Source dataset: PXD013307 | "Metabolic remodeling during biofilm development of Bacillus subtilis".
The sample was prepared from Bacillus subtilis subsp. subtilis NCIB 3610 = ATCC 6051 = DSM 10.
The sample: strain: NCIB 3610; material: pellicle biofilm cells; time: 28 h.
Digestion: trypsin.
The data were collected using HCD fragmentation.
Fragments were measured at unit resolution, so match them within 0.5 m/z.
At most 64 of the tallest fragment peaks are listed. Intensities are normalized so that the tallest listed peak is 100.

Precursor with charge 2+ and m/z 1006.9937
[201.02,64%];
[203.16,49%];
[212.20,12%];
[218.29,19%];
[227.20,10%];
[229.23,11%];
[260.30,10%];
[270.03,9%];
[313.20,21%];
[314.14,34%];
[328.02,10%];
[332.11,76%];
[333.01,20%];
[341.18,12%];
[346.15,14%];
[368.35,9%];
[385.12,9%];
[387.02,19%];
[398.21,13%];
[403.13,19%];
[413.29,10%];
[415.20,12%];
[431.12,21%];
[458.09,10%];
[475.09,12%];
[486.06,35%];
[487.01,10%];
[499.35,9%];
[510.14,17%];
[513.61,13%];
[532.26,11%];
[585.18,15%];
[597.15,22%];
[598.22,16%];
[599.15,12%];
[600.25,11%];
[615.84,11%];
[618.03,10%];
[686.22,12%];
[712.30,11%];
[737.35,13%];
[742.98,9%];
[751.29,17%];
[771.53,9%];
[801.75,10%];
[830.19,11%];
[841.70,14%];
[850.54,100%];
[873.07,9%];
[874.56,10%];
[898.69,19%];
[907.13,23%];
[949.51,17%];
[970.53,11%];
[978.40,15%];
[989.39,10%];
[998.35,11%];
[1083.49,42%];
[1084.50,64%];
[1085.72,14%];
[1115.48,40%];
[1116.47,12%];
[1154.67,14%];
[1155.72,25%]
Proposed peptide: AELPEGMAVHQVFEEQAK
Conf.: confident, 99%
Modified residues: none | Elemental formula: C88H137N23O29S | Precursor error: +2.7 ppm | Intensity explained: 30% | Bonds covered: 9 of 17 | Protein: Surfactin synthase subunit 2 (srfAB, Q04747) | Order not fixed by the main ion series: A1-E2, P4-E5, M7-V9, Q11-V12, F13-E14, Q16-K18
Peak labels: 201.02 (b_2); 314.14 (b_3); 346.15 (y_3); 475.09 (y_4); 597.15 (b_6); 737.35 (y_13^2); 751.29 (y_6); 850.54 (y_15^2 or y_7); 907.13 (y_16^2); 978.40 (y_8); 1115.48 (y_9); 1116.47 (y_9+i)